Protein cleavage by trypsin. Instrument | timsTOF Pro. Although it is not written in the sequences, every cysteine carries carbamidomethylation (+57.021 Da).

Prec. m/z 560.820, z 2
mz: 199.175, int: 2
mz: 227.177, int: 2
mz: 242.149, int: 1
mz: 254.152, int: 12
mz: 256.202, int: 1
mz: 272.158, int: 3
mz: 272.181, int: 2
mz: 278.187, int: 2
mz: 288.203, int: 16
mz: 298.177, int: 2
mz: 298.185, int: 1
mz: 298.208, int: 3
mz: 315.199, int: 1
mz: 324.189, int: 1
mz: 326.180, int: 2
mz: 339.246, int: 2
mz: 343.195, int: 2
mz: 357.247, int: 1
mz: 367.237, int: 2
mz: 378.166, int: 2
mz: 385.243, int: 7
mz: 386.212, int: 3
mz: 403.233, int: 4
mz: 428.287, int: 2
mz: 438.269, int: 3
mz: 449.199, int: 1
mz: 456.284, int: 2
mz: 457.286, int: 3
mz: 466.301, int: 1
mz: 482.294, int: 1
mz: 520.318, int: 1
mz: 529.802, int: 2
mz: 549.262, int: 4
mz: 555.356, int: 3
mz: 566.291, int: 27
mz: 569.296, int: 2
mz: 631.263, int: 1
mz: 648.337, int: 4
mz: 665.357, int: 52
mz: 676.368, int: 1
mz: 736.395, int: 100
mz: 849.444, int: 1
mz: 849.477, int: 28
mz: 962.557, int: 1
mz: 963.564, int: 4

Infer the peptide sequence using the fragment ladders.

The precursor at m/z 560.820 with charge 2+ has a neutral mass of 1119.625 Da.

y ladder, starting at 19.018 for water plus a proton, read from the C-terminus:
y2 288.203: +269.185 = a gap that could be L/I + R
y3 403.233: +115.030 = D
y4 566.291: +163.058 = Y
y5 665.357: +99.066 = V
y6 736.395: +71.038 = A
y7 849.477: +113.082 = L/I
y8 962.557: +113.080 = L/I
Step from the final y ion to the whole peptide (MH+): 158.08 = a gap that could be A + S, or G + T

The b series is read from the N-terminus and starts from a proton (1.007):
b ion 272.158: +271.151 = unidentified residues
b ion 385.243: +113.085 = L/I
b ion 456.284: +71.041 = A
b ion 555.356: +99.072 = V

Combined: [158.08]LLAVYD[269.185]. These steps give only the mass of each gap. Any L could be I.

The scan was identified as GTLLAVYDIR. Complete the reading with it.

158.08: GT, 158.069 by calculation
269.185: IR, 269.185 by calculation
The peptide's calculated mass is 1119.629 Da.

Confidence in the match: 99%
Identified fragments: y6 (736.40), y5 (665.36), y7 (849.48), y4 (566.29), y2 (288.20), b3-H2O (254.15), b4 (385.24), y3 (403.23), y5-NH3 (648.34), y4-NH3 (549.26), b5-H2O (438.27), b3 (272.16), b6 (555.36), a5 (428.29), b5 (456.28), b4-H2O (367.24), VYD internal (378.17), LL internal (227.18), y8 (962.56), AVYD internal (449.20), a4 (357.25)